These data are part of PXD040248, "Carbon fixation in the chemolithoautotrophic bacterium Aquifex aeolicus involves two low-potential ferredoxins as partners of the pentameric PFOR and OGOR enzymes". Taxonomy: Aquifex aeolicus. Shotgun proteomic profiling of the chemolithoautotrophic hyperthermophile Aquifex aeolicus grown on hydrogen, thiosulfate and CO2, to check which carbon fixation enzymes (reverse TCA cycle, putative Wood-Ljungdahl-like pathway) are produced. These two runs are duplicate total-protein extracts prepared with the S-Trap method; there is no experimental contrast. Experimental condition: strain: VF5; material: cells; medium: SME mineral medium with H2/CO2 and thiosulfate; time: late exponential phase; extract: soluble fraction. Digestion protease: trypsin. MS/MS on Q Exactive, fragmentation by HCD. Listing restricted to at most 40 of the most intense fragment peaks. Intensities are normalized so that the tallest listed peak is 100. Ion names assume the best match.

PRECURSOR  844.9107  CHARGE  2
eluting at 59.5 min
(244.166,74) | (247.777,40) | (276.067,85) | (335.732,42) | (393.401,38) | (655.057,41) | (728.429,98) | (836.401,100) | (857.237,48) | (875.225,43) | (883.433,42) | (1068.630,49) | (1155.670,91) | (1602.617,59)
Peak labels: 244.166: y2, 728.429: y6, 1068.630: y9, 1155.670: y10, 276.067: b2, 836.401: precursor-NH3²⁺
Potential peptides:
1. C(+57.02)DEESLQVIKENPK: fairly high
PTMs: carbamidomethylation on C1; Formula: C70H117N19O27S; Precursor mass error: -1.1 ppm; Explained intensity: 58%; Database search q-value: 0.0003; Neutral mass: 1687.807 Da; Stretches of unproven order: C1-D2, L6-V8, I9-N12, P13-K14